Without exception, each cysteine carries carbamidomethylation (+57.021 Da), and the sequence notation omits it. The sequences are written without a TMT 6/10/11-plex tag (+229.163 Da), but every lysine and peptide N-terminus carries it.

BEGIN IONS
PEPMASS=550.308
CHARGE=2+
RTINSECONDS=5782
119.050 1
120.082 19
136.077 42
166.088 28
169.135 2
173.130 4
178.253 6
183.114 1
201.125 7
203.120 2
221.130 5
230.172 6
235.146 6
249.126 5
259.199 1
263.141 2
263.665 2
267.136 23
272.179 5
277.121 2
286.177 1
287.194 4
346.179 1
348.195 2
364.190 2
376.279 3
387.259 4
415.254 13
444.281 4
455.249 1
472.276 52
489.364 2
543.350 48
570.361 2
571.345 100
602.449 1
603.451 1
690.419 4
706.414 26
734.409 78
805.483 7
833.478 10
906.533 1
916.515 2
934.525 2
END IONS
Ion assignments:
| m/z | ion |
|---|---|
| 166.088 | y1 |
| 267.136 | y2 |
| 287.194 | b1 |
| 415.254 | b2 |
| 472.276 | b3 |
| 571.345 | b4 |
| 734.409 | b5 |
| 833.478 | b6 |
| 934.525 | b7 |
| 249.126 | y2-18 |
| 348.195 | y3-18 |
| 455.249 | b3-17 |
| 916.515 | b7-18 |
| 259.199 | a1 |
| 387.259 | a2 |
| 444.281 | a3 |
| 543.350 | a4 |
| 706.414 | a5 |
| 805.483 | a6 |
| 906.533 | a7 |
| 173.130 | int(VT-28) |
| 183.114 | int(VT-18) |
| 201.125 | int(VT) |
| 235.146 | int(VY-28) |
| 263.141 | int(VY) |
| 346.179 | int(YVT-18) |
| 364.190 | int(YVT) |
| 120.082 | immonium F |
| 136.077 | immonium Y |
| 230.172 | tag ion |
Sequence: GQGVYVTF [confident]
Elemental formula: C49[13C]4H79N10[15N]O14 | Calculated monoisotopic mass: 1098.5913 Da | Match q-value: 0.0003 | Source protein: Cof-like hydrolase (Dhaf_4730, B8FYX3) | Residues the ladder does not order: none

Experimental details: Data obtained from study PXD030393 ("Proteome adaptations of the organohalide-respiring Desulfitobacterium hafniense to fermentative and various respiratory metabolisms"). Species of origin: Desulfitobacterium hafniense DCB-2. Recorded for this sample: strain: DCB-2; material: cells; extract: OFF-Gel peptide fraction; fraction: 04. The peptides come from proteins digested with trypsin. Run on Orbitrap Fusion Lumos, fragmented with HCD.